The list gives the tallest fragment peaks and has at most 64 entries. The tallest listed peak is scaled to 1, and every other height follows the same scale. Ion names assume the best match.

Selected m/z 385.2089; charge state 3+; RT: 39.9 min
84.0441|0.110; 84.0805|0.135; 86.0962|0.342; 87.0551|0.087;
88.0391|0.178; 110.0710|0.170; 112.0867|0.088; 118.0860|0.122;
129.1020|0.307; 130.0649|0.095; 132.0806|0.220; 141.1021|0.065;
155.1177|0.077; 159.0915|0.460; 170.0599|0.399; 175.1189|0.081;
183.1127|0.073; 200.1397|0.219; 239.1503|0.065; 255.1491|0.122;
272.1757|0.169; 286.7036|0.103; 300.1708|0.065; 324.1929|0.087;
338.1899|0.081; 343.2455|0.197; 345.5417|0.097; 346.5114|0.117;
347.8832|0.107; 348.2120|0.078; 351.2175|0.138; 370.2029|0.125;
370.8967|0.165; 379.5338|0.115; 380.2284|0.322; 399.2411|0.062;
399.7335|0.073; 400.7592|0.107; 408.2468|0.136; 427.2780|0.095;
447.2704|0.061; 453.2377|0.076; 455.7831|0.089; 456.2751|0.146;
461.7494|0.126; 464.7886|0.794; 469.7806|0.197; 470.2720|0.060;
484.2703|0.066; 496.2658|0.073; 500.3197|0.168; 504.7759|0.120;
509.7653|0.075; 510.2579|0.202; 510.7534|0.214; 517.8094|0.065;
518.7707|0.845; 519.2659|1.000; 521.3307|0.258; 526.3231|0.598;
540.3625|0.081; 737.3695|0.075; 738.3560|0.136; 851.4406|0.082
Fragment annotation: 118.09 -> y1; 484.27 -> y8^2+; 300.17 -> b2; 399.24 -> b3; 461.75 -> b7^2+; 518.77 -> b8^2+; 737.37 -> y6-18; 738.36 -> y6-17; 338.19 -> b5-17^2+; 453.24 -> b7-17^2+; 509.77 -> b8-18^2+; 510.26 -> b8-17^2+; 272.18 -> a2; 379.53 -> p-17^3+; 84.04 -> imm(E-18); 86.10 -> imm(L/I); 87.06 -> imm(N); 110.07 -> imm(H); 112.09 -> imm(R-17); 159.09 -> imm(W)
Best match: WLVRHTENV
Conf.: 0.99
Other possibilities: none
Modifications: none; Chemical formula: C52H80N16O14; Mass error: +0.8 ppm; Intensity explained: 30%; Bonds covered: 5 of 8; From protein: Nck-associated protein 1-like (NCKAP1L, P55160); Protein positions: 382-390; Protein's organism: Homo sapiens

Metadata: The sample originates from Homo sapiens. Keep in mind that nobody digested this sample with a protease before measuring it. The instrument was Orbitrap Fusion, and the fragmentation method was HCD.